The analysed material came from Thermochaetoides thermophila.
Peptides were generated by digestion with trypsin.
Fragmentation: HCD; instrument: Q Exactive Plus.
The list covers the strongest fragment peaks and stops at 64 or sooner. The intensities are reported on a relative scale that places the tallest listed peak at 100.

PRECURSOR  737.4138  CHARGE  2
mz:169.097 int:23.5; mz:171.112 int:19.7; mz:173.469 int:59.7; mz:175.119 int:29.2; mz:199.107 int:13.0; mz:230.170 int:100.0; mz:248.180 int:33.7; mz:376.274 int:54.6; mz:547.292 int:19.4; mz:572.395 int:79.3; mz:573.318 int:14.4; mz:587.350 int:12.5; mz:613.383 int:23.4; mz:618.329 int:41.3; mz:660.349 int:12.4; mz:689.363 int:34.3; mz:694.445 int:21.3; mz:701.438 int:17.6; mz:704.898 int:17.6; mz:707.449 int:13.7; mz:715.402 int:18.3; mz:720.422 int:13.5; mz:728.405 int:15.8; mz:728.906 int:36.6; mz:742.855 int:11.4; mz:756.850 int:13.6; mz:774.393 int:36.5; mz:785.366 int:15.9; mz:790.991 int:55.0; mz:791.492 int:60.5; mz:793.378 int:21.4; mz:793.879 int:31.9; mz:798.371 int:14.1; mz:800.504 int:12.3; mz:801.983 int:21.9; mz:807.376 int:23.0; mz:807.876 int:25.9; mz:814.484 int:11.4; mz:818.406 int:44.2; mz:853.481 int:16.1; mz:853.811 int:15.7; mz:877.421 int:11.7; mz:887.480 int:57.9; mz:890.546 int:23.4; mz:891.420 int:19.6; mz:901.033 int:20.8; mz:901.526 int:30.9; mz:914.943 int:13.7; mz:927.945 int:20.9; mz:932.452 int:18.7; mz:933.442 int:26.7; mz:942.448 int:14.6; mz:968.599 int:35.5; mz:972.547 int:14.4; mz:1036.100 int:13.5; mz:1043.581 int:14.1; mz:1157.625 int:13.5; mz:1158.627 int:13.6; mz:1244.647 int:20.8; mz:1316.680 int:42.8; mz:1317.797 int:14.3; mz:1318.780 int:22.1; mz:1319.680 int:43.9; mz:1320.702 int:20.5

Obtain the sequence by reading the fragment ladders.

The precursor has m/z 737.4138 and charge 2+, which gives a neutral mass of 1472.813 Da.

Stepping through the y ions from the C-terminus, beginning from water plus a proton (19.018):
y1 175.119: +156.101 = R
y ion 587.350: +412.231 = a gap that this step does not resolve
y ion 814.484: +227.134 = perhaps A + R, or L/I + N, or Q + V (order unknown)
y ion 972.547: +158.063 = perhaps A + S, or G + T (order unknown)
y ion 1043.581: +71.034 = A
y ion 1157.625: +114.044 = N
Remainder from the last y ion to MH+: 316.20 = S with the terminal +229.16

Reading the b ions from the N-terminus, with a proton (1.007) as the start:
b ion 573.318: +572.311 = a gap that this step does not resolve
b ion 660.349: +87.031 = S
b ion 774.393: +114.044 = N
b ion 887.480: +113.087 = L/I

From b 573.318, y 972.547 and the neutral mass: 71.04 = A

Reading, N- to C-terminus: [+229.1629]-SNAASNL(412.231 Da)R (unresolved stretches are given as masses). Leu and Ile weigh the same, so both are written L.

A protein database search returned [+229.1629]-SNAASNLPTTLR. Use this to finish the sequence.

412.231: PTTL, 412.232 by calculation
Total: 1472.815 Da calculated, 1472.813 Da from the precursor.

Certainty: near certain
Ions assigned:
175.119: y1
587.350: y5
814.484: y7
972.547: y9
1043.581: y10
1157.625: y11
573.318: b4
660.349: b5
774.393: b6
887.480: b7
728.405: parent-H2O 2+
728.906: parent-NH3 2+
230.170: cleaved tag
1158.627: y11 13C